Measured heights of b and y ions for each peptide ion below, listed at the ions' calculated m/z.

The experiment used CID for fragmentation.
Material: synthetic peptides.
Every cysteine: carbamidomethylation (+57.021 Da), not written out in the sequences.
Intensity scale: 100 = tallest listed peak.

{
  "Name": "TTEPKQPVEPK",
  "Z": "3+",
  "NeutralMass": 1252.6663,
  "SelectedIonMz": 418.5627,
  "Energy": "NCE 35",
  "mz_values": [203.10, 244.17, 285.17, 332.15, 343.18, 349.20, 373.21, 441.24, 461.77, 472.28, 505.76, 526.29, 557.29, 569.33, 576.82, 685.35],
  "intensity_values": [26, 29, 40, 5, 10, 2, 5, 5, 100, 2, 7, 55, 19, 55, 29, 12],
  "ann": ["b2", "y2", "y5++", "b3", "b6++", "y6++", "y3", "b8++", "y8++", "y4", "b9++", "y9++", "b5", "y5", "y10++", "b6"]
}

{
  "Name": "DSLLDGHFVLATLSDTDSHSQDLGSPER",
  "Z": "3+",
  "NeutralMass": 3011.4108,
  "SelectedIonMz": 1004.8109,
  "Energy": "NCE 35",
  "mz_values": [304.16, 316.15, 401.21, 429.23, 443.21, 488.25, 544.26, 545.27, 563.27, 584.80, 601.28, 606.78, 635.33, 658.35, 664.30, 691.87, 714.82, 735.39, 738.34, 772.33, 773.38, 792.90, 815.85, 843.42, 872.39, 885.41, 900.94, 901.44, 922.92, 944.45, 958.44, 984.48, 988.47, 1012.98, 1014.98, 1056.50, 1064.51, 1097.56, 1120.53, 1125.53, 1138.05, 1168.60, 1178.04, 1206.57, 1212.56, 1234.58, 1263.09, 1269.65, 1292.60, 1306.61, 1327.59, 1349.14, 1355.14, 1382.73, 1419.66, 1428.64, 1469.76, 1543.66, 1584.79, 1630.69, 1685.84, 1743.78, 1800.86, 1844.83, 1887.90, 1915.86],
  "intensity_values": [1, 4, 22, 5, 1, 11, 5, 32, 15, 2, 4, 19, 3, 100, 6, 2, 28, 3, 21, 9, 27, 3, 24, 5, 22, 38, 19, 28, 37, 3, 31, 49, 73, 3, 23, 17, 54, 27, 18, 19, 72, 28, 69, 40, 26, 35, 5, 12, 72, 14, 13, 31, 5, 7, 10, 11, 3, 9, 12, 15, 2, 3, 10, 3, 4, 2],
  "ann": ["y2", "b3", "y3", "b4", "b8++", "y4", "b5", "y5", "y10++", "b11++", "b6", "y11++", "b12++", "y6", "y12++", "b13++", "y13++", "b14++", "b7", "y14++", "y7", "b15++", "y15++", "b16++", "y16++", "b8", "b17++", "y8", "y17++", "b18++", "y18++", "b9", "y9", "b19++", "y19++", "b20++", "y20++", "b10", "b21++", "y10", "y21++", "b11", "b22++", "y22++", "y11", "b23++", "b24++", "b12", "y24++", "b25++", "y12", "y25++", "b26++", "b13", "b27++", "y13", "b14", "y14", "b15", "y15", "b16", "y16", "b17", "y17", "b18", "y18"]
}

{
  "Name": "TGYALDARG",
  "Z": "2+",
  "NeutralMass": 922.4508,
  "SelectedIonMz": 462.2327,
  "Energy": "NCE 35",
  "mz_values": [159.08, 232.14, 303.18, 322.14, 383.20, 393.18, 411.71, 418.20, 424.72, 506.26, 531.29, 602.33, 621.29, 692.33, 765.39, 822.41],
  "intensity_values": [7, 3, 28, 51, 50, 36, 3, 67, 23, 25, 84, 100, 12, 1, 24, 4],
  "ann": ["b2", "y2", "y3", "b3", "y7++", "b4", "y8++", "y4", "b8++", "b5", "y5", "y6", "b6", "b7", "y7", "y8"]
}

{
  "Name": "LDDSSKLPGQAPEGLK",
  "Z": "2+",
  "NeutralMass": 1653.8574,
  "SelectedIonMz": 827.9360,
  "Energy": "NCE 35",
  "mz_values": [317.22, 344.15, 431.18, 518.21, 543.31, 569.33, 612.85, 614.35, 646.30, 656.37, 698.34, 713.88, 742.41, 759.39, 771.39, 799.43, 856.44, 896.48, 1009.57, 1041.52, 1112.56, 1137.66, 1224.69, 1338.65, 1508.76],
  "intensity_values": [3, 1, 2, 4, 15, 2, 2, 9, 12, 5, 1, 24, 6, 49, 2, 6, 2, 100, 30, 5, 9, 5, 2, 3, 3],
  "ann": ["y3", "b3", "b4", "b5", "y5", "y11++", "y12++", "y6", "b6", "y13++", "b14++", "y14++", "y7", "b7", "y15++", "y8", "b8", "y9", "y10", "b10", "b11", "y11", "y12", "b13", "b15"]
}

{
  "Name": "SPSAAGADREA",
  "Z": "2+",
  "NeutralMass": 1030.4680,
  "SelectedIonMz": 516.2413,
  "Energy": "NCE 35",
  "mz_values": [185.09, 219.10, 272.12, 343.16, 345.16, 375.20, 407.20, 414.20, 424.20, 471.22, 472.73, 490.23, 542.26, 561.26, 618.28, 657.28, 689.32, 760.36, 813.38, 847.39],
  "intensity_values": [11, 1, 5, 13, 4, 9, 5, 40, 12, 57, 27, 18, 4, 18, 100, 5, 65, 18, 5, 18],
  "ann": ["b2", "y2", "b3", "b4", "y7++", "y3", "b9++", "b5", "y9++", "b6", "y10++", "y4", "b7", "y5", "y6", "b8", "y7", "y8", "b9", "y9"]
}

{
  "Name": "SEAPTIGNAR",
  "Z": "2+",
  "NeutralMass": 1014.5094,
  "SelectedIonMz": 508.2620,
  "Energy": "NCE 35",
  "mz_values": [175.12, 217.08, 246.16, 288.12, 360.20, 364.71, 385.17, 400.22, 417.22, 486.22, 530.30, 599.30, 631.35, 656.33, 728.40, 770.37, 799.44, 841.41],
  "intensity_values": [1, 39, 2, 37, 3, 82, 2, 72, 39, 3, 7, 21, 6, 2, 100, 2, 38, 1],
  "ann": ["y1", "b2", "y2", "b3", "y3", "y7++", "b4", "y8++", "y4", "b5", "y5", "b6", "y6", "b7", "y7", "b8", "y8", "b9"]
}